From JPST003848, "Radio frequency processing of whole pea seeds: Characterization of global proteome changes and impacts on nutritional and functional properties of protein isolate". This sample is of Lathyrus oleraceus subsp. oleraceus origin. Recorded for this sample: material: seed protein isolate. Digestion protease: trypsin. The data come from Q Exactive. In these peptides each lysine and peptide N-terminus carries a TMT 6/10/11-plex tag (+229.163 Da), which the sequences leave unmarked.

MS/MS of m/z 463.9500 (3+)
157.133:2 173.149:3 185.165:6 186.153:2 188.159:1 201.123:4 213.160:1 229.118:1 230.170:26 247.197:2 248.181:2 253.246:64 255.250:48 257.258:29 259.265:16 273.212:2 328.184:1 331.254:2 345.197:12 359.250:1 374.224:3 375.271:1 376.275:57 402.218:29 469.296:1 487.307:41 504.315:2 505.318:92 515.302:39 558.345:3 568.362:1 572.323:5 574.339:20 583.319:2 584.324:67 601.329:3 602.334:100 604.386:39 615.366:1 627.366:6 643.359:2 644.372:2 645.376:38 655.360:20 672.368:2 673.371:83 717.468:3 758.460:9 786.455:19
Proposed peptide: DGLSALVEK (confident, 99%)
Molecular formula: C56[13C]8H110N12[15N]2O19
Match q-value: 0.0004
Source protein: Serpin domain-containing protein (KIW84_051541, A0A9D4WMC9)
Residues: 246-254
Organism: Pisum sativum
Matched peaks: 376.275 (y1); 505.318 (y2); 604.386 (y3); 717.468 (y4); 345.197 (b1); 402.218 (b2); 515.302 (b3); 602.334 (b4); 673.371 (b5); 786.455 (b6); 359.250 (y1-NH3); 584.324 (b4-H2O); 655.360 (b5-H2O); 374.224 (a2); 487.307 (a3); 574.339 (a4); 645.376 (a5); 758.460 (a6); 185.165 (int(LV-CO)); 201.123 (int(LS)); 213.160 (int(LV)); 229.118 (int(VE)); 230.170 (cleaved tag)